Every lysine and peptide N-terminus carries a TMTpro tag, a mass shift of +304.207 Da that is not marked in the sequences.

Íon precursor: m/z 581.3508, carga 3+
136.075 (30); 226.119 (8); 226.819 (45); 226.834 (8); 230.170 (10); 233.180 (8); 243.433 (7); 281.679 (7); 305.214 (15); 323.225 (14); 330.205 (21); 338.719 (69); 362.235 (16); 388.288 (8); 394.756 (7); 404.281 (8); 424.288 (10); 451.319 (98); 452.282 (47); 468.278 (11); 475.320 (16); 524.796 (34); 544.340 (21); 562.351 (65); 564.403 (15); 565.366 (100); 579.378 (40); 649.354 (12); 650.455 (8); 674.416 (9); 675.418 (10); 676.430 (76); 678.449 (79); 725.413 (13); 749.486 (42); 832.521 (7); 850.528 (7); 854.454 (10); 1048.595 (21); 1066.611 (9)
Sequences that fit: {"FLLATTDPQK": 0.99}
Chemical formula: C68[13C]14H134N14[15N]4O22
Monoisotopic mass: 1741.0271 Da
Intensity explained: 70%
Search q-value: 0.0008
Assignments: 226.119 [int PQ], 281.679 [y(2)-NH3²⁺], 305.214 [whole tag], 330.205 [y(3)-NH3²⁺], 338.719 [y(3)²⁺], 424.288 [a(1)], 451.319 [y(1)], 452.282 [b(1)], 562.351 [y(2)-NH3], 565.366 [b(2)], 579.378 [y(2)], 650.455 [a(3)], 676.430 [y(3)], 678.449 [b(3)], 749.486 [b(4)], 832.521 [b(5)-H2O], 850.528 [b(5)], 1048.595 [b(7)-H2O], 1066.611 [b(7)]

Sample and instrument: Proteins were cut into peptides with trypsin. MS used: Orbitrap Fusion Lumos.